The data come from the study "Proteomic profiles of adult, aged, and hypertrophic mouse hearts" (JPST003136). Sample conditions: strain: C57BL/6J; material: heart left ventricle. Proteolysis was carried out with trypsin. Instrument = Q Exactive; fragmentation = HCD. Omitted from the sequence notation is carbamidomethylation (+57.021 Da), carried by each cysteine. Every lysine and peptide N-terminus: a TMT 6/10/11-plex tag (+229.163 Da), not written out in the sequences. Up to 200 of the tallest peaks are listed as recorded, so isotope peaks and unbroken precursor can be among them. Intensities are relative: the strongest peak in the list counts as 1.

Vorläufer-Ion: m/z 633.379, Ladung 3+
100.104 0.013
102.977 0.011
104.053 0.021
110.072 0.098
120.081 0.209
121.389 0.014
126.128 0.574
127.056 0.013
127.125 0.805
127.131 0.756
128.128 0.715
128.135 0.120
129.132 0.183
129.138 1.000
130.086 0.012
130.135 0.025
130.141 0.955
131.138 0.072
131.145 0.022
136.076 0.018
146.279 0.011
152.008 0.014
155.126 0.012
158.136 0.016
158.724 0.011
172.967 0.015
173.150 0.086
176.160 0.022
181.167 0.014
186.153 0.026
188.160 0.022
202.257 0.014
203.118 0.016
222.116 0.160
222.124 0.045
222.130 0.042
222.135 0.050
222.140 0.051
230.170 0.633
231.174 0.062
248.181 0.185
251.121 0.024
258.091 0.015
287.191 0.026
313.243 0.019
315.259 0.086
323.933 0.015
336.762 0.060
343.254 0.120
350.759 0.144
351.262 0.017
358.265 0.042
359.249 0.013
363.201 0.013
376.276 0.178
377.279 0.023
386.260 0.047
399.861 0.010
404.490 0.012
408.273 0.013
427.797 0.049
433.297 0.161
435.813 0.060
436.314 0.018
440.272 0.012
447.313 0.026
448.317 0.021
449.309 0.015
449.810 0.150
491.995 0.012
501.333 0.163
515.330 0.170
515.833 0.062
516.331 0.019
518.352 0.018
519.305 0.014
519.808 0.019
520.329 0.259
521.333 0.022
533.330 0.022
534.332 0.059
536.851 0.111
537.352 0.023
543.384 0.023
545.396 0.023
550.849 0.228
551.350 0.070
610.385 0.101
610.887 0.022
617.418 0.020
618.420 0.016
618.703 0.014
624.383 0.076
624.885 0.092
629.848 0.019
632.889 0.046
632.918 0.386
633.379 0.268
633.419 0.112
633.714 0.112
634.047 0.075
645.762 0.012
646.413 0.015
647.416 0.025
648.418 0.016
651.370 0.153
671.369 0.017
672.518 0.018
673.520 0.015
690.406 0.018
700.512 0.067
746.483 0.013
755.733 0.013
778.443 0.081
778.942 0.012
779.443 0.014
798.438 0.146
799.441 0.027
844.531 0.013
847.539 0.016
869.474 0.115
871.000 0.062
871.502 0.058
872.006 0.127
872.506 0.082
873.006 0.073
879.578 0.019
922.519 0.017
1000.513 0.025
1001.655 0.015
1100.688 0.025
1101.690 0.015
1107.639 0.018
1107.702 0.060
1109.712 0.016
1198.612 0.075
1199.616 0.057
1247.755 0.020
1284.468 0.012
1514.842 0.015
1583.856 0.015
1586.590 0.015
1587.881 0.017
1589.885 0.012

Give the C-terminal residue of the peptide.
K (lysine).

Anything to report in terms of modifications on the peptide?
No reportable modification.

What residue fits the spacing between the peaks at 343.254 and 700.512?
Here the gap is 357.258, a match for lysine (K) with a TMT 6/10/11-plex tag with its residue mass of 357.258.

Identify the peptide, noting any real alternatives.
LKPTMAFMSGK
Probability: 99%

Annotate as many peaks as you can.
104.05 = immonium M; 120.08 = immonium F; 126.13 = reporter ion; 127.13 = reporter ion; 127.13 = reporter ion; 128.13 = reporter ion; 128.14 = reporter ion; 129.13 = reporter ion; 129.14 = reporter ion; 130.14 = reporter ion; 130.14 = reporter ion; 131.14 = reporter ion; 131.15 = reporter ion; 230.17 = intact tag; 231.17 = intact tag isotope; 315.26 = a1; 343.25 = b1; 350.76 = b2^2+; 351.26 = b2^2+ isotope; 358.27 = y1-H2O; 359.25 = y1-NH3; 376.28 = y1; 377.28 = y1 isotope; 433.30 = y2; 449.81 = b4^2+; 515.33 = b5^2+; 515.83 = b5^2+ isotope; 516.33 = b5^2+ 2nd isotope; 520.33 = y3; 521.33 = y3 isotope; 550.85 = b6^2+; 551.35 = b6^2+ isotope; 624.38 = b7^2+; 624.89 = b7^2+ isotope; 633.38 = prec^3+; 633.71 = prec^3+ isotope; 634.05 = prec^3+ 2nd isotope; 651.37 = y4; 672.52 = a2; 673.52 = a2 isotope; 700.51 = b2; 778.44 = y10^2+; 778.94 = y10^2+ isotope; 779.44 = y10^2+ 2nd isotope; 798.44 = y5; 799.44 = y5 isotope; 869.47 = y6; 1000.51 = y7; 1100.69 = b6; 1101.69 = b6 isotope; 1198.61 = y9; 1199.62 = y9 isotope; 1247.76 = b7
Probably co-isolated: GVFIVAAK/2 at m/z 631.92, with 386.26 = b2; 447.31 = y2; 518.35 = y3; 533.33 = b3; 617.42 = y4; 646.41 = b4